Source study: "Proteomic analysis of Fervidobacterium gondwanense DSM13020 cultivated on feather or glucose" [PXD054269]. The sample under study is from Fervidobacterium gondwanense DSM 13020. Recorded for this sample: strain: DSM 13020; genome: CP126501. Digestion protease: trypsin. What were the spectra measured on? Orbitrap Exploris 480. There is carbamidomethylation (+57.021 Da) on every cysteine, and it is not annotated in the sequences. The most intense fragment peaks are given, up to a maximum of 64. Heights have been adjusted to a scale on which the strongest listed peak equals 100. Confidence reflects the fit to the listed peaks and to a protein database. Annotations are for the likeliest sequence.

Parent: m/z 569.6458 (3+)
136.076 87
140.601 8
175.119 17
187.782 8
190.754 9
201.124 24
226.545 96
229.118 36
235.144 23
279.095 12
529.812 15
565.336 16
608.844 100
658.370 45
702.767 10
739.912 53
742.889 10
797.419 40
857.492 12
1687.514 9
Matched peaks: 175.119 (y1); 529.812 (y9++); 565.336 (y10++); 608.844 (y11++); 658.370 (y12++); 739.912 (y13++); 797.419 (y14++); 229.118 (b2); 857.492 (y7-NH3); 201.124 (a2); 279.095 (DY internal); 136.076 (imm. Y)
Proposed peptides:
1) LDYVSASPYRIPVAR 99%
Mass error: +0.2 ppm | Cleavages seen: 7 of 14 | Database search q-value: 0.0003 | Protein's organism: Fervidobacterium gondwanense | Observed mass: 1705.916 Da | Order not shown by the fragments: S7-A14